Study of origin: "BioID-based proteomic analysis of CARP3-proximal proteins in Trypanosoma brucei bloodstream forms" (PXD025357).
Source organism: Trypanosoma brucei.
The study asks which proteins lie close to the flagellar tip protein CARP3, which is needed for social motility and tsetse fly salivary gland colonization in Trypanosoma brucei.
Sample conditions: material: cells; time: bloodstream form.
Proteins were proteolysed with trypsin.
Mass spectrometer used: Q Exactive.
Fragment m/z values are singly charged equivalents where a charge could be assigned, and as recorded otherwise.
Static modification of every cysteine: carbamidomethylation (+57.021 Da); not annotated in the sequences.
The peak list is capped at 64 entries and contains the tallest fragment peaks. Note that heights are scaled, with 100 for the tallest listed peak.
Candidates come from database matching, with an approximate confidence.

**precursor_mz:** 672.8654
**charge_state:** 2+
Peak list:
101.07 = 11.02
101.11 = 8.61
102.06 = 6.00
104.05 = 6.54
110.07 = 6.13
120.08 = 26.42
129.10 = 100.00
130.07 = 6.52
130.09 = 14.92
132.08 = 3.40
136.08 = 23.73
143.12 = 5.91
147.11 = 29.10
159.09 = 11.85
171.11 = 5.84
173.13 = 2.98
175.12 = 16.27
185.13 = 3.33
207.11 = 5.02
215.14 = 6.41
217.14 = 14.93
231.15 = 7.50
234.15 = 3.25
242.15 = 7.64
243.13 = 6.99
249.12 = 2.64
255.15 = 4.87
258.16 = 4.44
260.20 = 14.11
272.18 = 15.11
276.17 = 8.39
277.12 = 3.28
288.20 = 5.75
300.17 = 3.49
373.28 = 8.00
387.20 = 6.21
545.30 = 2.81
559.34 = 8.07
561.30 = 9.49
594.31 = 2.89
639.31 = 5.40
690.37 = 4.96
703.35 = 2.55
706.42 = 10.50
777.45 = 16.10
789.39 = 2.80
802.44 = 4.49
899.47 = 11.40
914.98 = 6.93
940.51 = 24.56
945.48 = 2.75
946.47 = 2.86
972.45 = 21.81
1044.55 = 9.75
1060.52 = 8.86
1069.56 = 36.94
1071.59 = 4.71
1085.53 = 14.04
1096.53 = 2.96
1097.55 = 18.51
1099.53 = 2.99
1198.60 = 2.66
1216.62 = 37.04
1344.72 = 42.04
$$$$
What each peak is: 101.11 = a1+; 102.06 = imm. E; 120.08 = imm. F; 129.10 = y1-H2O+; 130.09 = y1-NH3+; 136.08 = imm. Y; 147.11 = y1+; 215.14 = int(EL-CO); 243.13 = int(EL); 249.12 = int(FE-CO); 258.16 = b2-H2O+; 260.20 = y2+; 276.17 = b2+; 277.12 = int(FE); 373.28 = y3+; 387.20 = b3-H2O+; 559.34 = y5+; 639.31 = b5+; 706.42 = y6+; 777.45 = y7+; 940.51 = y8+; 972.45 = b8+; 1069.56 = y9+; 1085.53 = b9+; 1198.60 = b10+; 1216.62 = y10+; 1344.72 = prec+
Suggested sequence: KFEYAFGELLK, firm
Chemical formula: C66H97N13O17; Precursor error: +2.8 ppm; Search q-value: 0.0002